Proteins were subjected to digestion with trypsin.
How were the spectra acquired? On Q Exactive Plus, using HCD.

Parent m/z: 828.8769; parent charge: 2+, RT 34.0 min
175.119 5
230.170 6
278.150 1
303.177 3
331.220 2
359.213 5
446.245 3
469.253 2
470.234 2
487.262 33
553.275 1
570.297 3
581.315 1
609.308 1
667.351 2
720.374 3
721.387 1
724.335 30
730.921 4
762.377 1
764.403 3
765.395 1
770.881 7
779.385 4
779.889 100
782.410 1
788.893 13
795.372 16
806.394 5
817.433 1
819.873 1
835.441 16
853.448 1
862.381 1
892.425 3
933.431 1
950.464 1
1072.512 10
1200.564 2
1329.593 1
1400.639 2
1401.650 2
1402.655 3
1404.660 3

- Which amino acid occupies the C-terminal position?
  It is arginine (R).

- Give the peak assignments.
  [(175.12, "y1"), (230.17, "cleaved tag"), (303.18, "y3"), (331.22, "a1"), (359.21, "b1"), (446.25, "b2"), (469.25, "y5-H2O"), (470.23, "y5-NH3"), (487.26, "y5"), (570.30, "y6-H3PO4"), (581.32, "a3"), (609.31, "b3"), (667.35, "y7-H3PO4"), (724.34, "b4"), (764.40, "y8-H3PO4"), (779.89, "precursor-H3PO4++"), (795.37, "b5"), (819.87, "precursor-H2O++"), (835.44, "y9-H3PO4"), (862.38, "y8"), (892.43, "b6"), (950.46, "y10-H3PO4"), (1072.51, "b8-H3PO4"), (1200.56, "y12-H3PO4")]

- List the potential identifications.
  (tmt)-ESYDAPPT(ph)PSGAR - 99%

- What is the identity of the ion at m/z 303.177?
  Peak m/z 303.177 -> y3: the last 3 residues (GAR), charge 1+.

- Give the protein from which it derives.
  ATPase WRNIP1 (Wrnip1, Q91XU0), residues 109 to 121.